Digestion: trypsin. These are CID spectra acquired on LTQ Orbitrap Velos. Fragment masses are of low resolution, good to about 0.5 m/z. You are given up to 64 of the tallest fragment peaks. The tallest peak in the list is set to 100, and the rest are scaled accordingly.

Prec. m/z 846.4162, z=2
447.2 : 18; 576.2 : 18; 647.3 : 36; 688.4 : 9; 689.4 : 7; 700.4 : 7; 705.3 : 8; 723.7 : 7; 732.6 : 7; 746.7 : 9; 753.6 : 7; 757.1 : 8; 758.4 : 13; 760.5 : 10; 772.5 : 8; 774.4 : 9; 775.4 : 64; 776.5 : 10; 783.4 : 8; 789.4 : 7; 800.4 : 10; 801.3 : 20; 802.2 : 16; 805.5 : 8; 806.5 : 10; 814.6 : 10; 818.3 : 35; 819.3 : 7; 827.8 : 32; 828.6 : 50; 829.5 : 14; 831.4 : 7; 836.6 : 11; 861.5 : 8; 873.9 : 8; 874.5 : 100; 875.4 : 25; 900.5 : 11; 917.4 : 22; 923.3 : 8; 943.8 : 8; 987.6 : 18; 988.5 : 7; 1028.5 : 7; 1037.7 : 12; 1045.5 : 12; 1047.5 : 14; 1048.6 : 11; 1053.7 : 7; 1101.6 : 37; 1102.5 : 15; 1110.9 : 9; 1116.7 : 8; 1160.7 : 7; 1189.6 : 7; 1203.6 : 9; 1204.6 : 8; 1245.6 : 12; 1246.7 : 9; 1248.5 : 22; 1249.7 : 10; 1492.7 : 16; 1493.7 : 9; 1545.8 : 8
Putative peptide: AQDEFNIVQAESNVK [0.99]
Mods: none
Molecular formula: C72H114N20O27
Calculated monoisotopic mass: 1690.8162 Da
Mass error: +1.0 ppm
Share of listed intensity explained: 62%
What each peak is: y4 at 447.2 | y5 at 576.2 | y6 at 647.3 | b6-NH3 at 688.4 | b6 at 705.3 | y7-NH3 at 758.4 | y7 at 775.4 | y7 iso1 at 776.5 | b7-H2O at 800.4 | b7-NH3 at 801.3 | b7 at 818.3 | b7 iso1 at 819.3 | y8 at 874.5 | y8 iso1 at 875.4 | b8-NH3 at 900.5 | b8 at 917.4 | y9 at 987.6 | y9 iso1 at 988.5 | b9-NH3 at 1028.5 | b9 at 1045.5 | y10 at 1101.6 | y10 iso1 at 1102.5 | b10 at 1116.7 | b11 at 1245.6 | b11 iso1 at 1246.7 | y11 at 1248.5 | y11 iso1 at 1249.7 | y13 at 1492.7 | y13 iso1 at 1493.7 | b14 at 1545.8